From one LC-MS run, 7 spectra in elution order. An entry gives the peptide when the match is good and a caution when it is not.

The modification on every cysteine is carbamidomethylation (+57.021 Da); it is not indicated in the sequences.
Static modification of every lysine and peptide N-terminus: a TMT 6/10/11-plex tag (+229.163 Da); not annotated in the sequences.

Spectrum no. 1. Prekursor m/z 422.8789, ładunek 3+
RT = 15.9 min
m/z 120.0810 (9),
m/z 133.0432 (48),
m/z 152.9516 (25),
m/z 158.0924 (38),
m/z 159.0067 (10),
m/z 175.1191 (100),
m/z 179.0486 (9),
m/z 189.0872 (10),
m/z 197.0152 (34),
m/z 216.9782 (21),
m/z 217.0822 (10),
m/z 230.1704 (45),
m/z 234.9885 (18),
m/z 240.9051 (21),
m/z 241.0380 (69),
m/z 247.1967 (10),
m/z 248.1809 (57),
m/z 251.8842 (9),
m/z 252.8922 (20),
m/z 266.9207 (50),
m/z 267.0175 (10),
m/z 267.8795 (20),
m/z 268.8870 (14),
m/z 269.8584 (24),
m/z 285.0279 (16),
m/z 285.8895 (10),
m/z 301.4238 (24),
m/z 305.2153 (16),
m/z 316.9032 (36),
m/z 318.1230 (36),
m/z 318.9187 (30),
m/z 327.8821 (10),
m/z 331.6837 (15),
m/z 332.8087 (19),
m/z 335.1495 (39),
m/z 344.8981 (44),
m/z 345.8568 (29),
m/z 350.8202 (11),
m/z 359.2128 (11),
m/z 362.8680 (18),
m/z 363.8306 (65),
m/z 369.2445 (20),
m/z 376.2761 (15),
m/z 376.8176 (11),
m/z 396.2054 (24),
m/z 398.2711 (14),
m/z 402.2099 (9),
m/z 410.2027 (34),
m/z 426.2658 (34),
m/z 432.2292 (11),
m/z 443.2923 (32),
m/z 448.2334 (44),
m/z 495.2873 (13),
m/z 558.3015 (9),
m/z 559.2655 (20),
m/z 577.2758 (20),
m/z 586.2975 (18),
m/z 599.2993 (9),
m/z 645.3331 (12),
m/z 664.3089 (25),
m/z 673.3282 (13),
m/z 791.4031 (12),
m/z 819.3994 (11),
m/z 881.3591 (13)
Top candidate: RGCSELCR
Match confidence: 99%
Explained peaks: y1 at 175.1191 | immonium C(cam) at 133.0432 | cleaved tag at 230.1704 | y3 at 448.2334 | y2 at 335.1495 | y1-NH3 at 158.0924 | y2-NH3 at 318.1230 | b2-NH3 at 426.2658 | b5++ at 410.2027 | b2 at 443.2923 | y5 at 664.3089 | y4 at 577.2758 | y4-H2O at 559.2655 | b3-NH3 at 586.2975 | b4-NH3 at 673.3282 | y7 at 881.3591 | a5 at 791.4031 | b5 at 819.3994

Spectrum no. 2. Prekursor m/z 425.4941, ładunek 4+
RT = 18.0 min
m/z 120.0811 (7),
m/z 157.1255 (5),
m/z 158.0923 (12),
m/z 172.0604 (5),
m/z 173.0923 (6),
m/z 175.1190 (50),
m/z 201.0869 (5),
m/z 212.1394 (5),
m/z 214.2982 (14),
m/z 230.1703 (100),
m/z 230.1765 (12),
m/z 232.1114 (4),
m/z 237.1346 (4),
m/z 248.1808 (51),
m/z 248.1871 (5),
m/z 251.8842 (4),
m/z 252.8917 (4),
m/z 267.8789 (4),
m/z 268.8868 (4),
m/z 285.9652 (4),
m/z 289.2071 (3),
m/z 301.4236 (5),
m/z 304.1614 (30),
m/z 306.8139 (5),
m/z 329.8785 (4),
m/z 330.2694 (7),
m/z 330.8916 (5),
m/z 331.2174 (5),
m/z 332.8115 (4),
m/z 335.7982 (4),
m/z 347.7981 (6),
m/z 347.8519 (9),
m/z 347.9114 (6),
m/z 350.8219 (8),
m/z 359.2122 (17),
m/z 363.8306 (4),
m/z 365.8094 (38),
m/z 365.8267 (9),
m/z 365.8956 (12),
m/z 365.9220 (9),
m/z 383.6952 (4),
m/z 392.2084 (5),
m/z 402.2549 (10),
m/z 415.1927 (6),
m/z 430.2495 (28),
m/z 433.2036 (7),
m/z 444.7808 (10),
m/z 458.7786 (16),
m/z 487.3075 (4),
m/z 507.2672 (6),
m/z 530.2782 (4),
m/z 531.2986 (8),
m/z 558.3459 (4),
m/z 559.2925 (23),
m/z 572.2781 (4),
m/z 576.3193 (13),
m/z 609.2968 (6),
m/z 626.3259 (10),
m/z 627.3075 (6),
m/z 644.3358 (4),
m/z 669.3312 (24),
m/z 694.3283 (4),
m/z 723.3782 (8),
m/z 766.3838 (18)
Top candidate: EAEKPPREER
Match confidence: 99%
Explained peaks: cleaved tag at 230.1703 | y1 at 175.1190 | y2 at 304.1614 | b2 at 430.2495 | y5-NH3 at 669.3312 | b3 at 559.2925 | y6-NH3 at 766.3838 | b1 at 359.2122 | b4++ at 458.7786 | y1-NH3 at 158.0923 | a2 at 402.2549 | a3 at 531.2986 | y3 at 433.2036 | y3-H2O at 415.1927 | int(PPREE) at 609.2968 | a1 at 331.2174 | y6++ at 392.2084 | y4-NH3 at 572.2781 | int(AEK) at 558.3459 | y6-NH3++ at 383.6952

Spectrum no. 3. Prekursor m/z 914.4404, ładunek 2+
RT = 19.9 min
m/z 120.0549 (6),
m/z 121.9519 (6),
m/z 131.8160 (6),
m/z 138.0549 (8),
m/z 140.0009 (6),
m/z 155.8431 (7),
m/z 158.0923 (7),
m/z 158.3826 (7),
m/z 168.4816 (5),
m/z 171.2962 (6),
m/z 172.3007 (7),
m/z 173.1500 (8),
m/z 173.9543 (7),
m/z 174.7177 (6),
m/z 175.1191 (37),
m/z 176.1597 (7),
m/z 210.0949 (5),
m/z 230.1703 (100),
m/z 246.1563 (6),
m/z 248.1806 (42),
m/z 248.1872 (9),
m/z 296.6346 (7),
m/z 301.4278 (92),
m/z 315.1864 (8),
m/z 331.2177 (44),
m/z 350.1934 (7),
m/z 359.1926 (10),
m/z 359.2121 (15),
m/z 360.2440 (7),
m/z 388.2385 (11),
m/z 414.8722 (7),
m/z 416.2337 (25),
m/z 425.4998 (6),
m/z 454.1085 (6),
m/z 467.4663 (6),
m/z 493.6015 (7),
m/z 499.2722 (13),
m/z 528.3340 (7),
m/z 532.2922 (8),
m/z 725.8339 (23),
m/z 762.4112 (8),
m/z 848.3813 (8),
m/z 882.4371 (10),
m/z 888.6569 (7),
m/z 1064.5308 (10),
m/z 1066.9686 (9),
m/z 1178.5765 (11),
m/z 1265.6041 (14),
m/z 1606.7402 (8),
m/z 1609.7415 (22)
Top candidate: EGM(ox)SNNSTTSISQAR
Match confidence: 99%
Explained peaks: cleaved tag at 230.1703 | a1 at 331.2177 | y1 at 175.1191 | b2 at 416.2337 | b1 at 359.2121 | y12 at 1265.6041 | b3-CH4SO at 499.2722 | a2 at 388.2385 | y11 at 1178.5765 | y10 at 1064.5308 | p-CH4SO++ at 882.4371 | y7 at 762.4112 | y1-NH3 at 158.0923 | y2 at 246.1563

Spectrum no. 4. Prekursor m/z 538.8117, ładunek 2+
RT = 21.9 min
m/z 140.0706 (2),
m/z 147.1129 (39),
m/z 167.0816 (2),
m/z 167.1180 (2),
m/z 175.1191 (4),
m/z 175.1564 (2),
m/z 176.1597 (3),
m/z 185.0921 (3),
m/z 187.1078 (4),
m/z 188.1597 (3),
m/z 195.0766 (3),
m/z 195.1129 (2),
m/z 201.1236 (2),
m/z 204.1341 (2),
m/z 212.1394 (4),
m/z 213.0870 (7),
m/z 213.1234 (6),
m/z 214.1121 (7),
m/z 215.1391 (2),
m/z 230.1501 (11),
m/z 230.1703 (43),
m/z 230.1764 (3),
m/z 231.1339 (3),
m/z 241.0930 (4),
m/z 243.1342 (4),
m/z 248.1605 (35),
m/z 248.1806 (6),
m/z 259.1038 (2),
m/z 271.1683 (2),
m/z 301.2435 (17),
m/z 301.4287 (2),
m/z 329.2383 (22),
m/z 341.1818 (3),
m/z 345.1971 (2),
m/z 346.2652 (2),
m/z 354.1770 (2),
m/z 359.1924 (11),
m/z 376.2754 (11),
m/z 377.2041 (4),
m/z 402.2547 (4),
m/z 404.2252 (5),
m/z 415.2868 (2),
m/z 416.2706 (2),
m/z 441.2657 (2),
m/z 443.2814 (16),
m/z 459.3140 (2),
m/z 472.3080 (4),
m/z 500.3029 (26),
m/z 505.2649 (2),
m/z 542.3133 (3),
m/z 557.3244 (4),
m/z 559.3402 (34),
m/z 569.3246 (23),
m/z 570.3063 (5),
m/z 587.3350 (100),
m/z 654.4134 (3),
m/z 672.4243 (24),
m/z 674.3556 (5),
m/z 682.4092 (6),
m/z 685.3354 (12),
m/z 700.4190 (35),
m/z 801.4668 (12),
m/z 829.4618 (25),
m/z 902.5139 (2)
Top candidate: M(ox)LPAIMR
Match confidence: 70%
Other possibilities: something else, 30%
Explained peaks: b3 at 587.3350 | cleaved tag at 230.1703 | y6 at 700.4190 | a3 at 559.3402 | b3-H2O at 569.3246 | y5-NH3 at 570.3063 | b1 at 377.2041 | y1 at 175.1191 | b6 at 902.5139

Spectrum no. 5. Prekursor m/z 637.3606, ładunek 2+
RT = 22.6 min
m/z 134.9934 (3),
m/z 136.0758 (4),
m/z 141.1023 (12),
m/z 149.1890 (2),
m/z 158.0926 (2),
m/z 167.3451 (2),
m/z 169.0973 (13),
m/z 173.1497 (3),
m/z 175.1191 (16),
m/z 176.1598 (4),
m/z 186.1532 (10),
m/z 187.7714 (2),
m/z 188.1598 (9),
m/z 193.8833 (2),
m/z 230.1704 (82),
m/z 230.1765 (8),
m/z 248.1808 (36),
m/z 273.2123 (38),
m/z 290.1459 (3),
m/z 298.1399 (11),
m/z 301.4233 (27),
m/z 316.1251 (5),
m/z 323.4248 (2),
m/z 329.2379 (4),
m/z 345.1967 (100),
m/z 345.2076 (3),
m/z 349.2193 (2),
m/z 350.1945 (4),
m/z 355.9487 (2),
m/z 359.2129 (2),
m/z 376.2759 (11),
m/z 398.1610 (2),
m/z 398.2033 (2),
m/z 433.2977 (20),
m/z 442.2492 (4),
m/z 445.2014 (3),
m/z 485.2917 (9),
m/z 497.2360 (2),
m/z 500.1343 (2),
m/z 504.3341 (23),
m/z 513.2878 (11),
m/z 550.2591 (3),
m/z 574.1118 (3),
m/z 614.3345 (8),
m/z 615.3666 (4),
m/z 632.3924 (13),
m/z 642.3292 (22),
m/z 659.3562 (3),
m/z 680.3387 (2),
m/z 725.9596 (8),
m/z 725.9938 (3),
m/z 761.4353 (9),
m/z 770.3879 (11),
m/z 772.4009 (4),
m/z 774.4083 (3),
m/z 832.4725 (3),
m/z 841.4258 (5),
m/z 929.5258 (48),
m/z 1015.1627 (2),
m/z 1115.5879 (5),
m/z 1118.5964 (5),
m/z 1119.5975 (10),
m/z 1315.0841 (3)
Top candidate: DPAEQAGK
Match confidence: 99%
Explained peaks: b1 at 345.1967 | cleaved tag at 230.1704 | y7 at 929.5258 | y3 at 504.3341 | b4 at 642.3292 | y2 at 433.2977 | y4 at 632.3924 | int(PA) at 169.0973 | int(PA-CO) at 141.1023 | int(PAE) at 298.1399 | b3 at 513.2878 | b5 at 770.3879 | y1 at 376.2759 | y5 at 761.4353 | a3 at 485.2917 | a4 at 614.3345 | b6 at 841.4258 | b2 at 442.2492 | y4-NH3 at 615.3666 | y6 at 832.4725 | int(PAEQA) at 497.2360

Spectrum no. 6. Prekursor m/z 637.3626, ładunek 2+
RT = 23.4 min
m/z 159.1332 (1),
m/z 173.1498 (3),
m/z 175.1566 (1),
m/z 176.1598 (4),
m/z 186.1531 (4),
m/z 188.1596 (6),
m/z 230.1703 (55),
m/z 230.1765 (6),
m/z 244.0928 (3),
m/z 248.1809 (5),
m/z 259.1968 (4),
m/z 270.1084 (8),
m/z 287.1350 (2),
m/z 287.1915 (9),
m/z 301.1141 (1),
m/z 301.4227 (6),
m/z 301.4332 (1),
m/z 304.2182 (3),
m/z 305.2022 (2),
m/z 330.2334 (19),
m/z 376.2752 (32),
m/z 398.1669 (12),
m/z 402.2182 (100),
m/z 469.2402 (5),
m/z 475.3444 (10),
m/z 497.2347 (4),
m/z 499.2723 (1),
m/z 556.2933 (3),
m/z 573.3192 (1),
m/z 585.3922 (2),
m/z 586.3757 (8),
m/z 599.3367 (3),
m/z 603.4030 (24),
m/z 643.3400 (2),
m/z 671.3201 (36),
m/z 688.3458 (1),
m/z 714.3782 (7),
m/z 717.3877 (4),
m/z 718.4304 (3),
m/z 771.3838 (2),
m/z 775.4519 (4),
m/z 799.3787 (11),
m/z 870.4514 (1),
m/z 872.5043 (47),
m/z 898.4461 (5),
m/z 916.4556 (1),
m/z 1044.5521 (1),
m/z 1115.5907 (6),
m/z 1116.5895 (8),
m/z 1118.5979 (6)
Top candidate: GDPGDQVK
Match confidence: 99%
Explained peaks: b2 at 402.2182 | cleaved tag at 230.1703 | y6 at 872.5043 | b5 at 671.3201 | y1 at 376.2752 | y3 at 603.4030 | int(PGDQ) at 398.1669 | b6 at 799.3787 | y2 at 475.3444 | b1 at 287.1915 | int(DPG) at 270.1084 | y3-NH3 at 586.3757 | b7 at 898.4461 | int(PGDQV) at 497.2347 | a1 at 259.1968 | y5 at 775.4519 | y4 at 718.4304 | int(DQ) at 244.0928 | b4 at 556.2933 | a6 at 771.3838 | y3-H2O at 585.3922 | a7 at 870.4514 | int(GDQ) at 301.1141 | b3 at 499.2723

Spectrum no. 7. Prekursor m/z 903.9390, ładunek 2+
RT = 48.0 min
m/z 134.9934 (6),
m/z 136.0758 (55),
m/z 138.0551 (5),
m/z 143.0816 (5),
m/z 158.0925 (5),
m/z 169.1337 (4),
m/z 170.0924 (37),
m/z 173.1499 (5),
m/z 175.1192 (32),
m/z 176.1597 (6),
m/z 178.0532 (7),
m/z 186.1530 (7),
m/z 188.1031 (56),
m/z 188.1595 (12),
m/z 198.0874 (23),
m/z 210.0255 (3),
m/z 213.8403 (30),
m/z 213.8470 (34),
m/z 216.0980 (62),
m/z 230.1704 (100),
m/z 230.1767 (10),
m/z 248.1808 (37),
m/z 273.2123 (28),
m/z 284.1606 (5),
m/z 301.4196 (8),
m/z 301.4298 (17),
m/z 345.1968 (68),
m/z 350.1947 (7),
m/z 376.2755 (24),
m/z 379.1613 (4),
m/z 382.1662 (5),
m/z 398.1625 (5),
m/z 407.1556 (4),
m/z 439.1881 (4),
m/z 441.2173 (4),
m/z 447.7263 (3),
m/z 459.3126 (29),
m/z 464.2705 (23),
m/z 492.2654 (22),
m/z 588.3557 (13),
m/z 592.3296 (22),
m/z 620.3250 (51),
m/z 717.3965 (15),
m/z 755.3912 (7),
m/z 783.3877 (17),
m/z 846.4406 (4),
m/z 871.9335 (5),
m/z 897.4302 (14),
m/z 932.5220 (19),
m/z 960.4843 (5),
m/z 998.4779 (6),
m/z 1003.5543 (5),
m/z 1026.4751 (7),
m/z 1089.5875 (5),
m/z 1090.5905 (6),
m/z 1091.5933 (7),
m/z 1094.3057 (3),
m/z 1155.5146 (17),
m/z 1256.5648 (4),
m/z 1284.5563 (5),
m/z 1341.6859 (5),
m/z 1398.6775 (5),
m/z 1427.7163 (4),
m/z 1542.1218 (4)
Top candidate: DFQYNEEEM(ox)K
Match confidence: 99%
Explained peaks: cleaved tag at 230.1704 | b1 at 345.1968 | immonium Y at 136.0758 | b3 at 620.3250 | y2-CH4SO at 459.3126 | y1 at 376.2755 | a2 at 464.2705 | b2 at 492.2654 | a3 at 592.3296 | b7 at 1155.5146 | b4 at 783.3877 | y4-CH4SO at 717.3965 | b5 at 897.4302 | y3-CH4SO at 588.3557 | a4 at 755.3912 | b6 at 1026.4751 | a6 at 998.4779 | y6-CH4SO at 960.4843 | b8 at 1284.5563 | y9-CH4SO at 1398.6775 | p-CH4SO++ at 871.9335 | y5-CH4SO at 846.4406 | int(YNE) at 407.1556 | a8 at 1256.5648

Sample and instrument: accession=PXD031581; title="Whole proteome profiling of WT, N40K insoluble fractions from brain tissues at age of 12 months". The sample analysed here came from Mus musculus. Conditions of this sample: run type: fraction series; material: hippocampus; time: 12 months of age; extract: RIPA-insoluble fraction (8 M urea, 2% SDS); tmt mix: wild type and N40K transgenic; fraction: 25. Digestion of the proteins employed trypsin. The instrument was Q Exactive HF, and the fragmentation method was HCD.